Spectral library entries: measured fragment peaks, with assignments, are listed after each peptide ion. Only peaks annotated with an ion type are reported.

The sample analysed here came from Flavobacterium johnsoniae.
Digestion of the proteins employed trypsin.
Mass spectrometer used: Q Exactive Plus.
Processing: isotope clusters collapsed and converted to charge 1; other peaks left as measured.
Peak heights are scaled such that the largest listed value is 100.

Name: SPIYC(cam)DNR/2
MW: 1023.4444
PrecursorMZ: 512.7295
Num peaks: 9
86.0971 100 immonium L/I
136.0755 76 immonium Y
157.0971 41 a2
175.1181 9 y1
185.0924 34 b2
289.1606 25 y2
564.2214 26 y4
727.2809 96 y5
840.3600 47 y6
Conf.: near certain, 99%

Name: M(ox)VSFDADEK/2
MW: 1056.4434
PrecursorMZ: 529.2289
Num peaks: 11
84.0448 20 immonium E-H2O
84.0812 52 immonium K-NH3
120.0807 36 immonium F
129.1021 73 y1-H2O
147.1124 26 y1
219.1156 100 a2
247.1109 30 b2
258.1440 28 y2-H2O
276.1530 32 y2
462.2179 12 y4
811.3481 78 y7
Conf.: near certain, 99%

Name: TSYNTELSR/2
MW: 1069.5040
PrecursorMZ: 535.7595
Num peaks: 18
74.0609 21 a1
84.0451 7 immonium E-H2O
86.0971 11 immonium L/I
136.0760 100 immonium Y
161.0923 36 a2
175.1193 10 y1
189.0873 33 b2
262.1509 7 y2
334.1396 8 b3-H2O
375.2356 15 y3
504.2778 14 y4
605.3289 36 y5
701.3583 7 y6-H2O
702.3420 22 y6-NH3
719.3705 76 y6
865.4026 10 y7-NH3
882.4327 69 y7
969.4650 7 y8
Conf.: near certain, 99%

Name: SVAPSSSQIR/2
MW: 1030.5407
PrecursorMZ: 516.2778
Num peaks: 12
72.0815 20 immonium V
86.0971 43 immonium L/I
101.0716 10 immonium Q
159.1131 28 a2
169.0968 18 b2-H2O
175.1188 67 y1
187.1082 26 b2
258.1462 18 b3
590.3226 8 y5
677.3569 16 y6
774.4113 100 y7
845.4438 17 y8
Conf.: near certain, 99%

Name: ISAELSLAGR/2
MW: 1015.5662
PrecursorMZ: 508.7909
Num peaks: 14
86.0969 100 immonium L/I
173.1281 11 a2
175.1188 5 y1
183.1135 13 b2-H2O
201.0862 8 int AE
201.1229 10 b2
232.1398 5 y2
288.1187 4 int SAE
416.2599 5 y4
503.2938 18 y5
616.3770 24 y6
745.4128 9 y7
816.4521 19 y8
903.4849 39 y9
Conf.: near certain, 99%

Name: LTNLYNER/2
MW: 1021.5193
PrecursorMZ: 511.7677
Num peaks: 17
74.0605 8 immonium T
86.0969 100 immonium L/I
87.0557 21 immonium N
102.0551 8 immonium E
136.0755 27 immonium Y
175.1188 12 y1
187.1438 20 a2
197.1284 6 b2-H2O
215.1386 20 b2
311.1711 6 b3-H2O
329.1810 9 b3
418.2047 12 y3
581.2644 41 y4
694.3488 14 y5
791.3619 8 y6-NH3
808.3950 58 y6
909.4375 20 y7
Conf.: near certain, 99%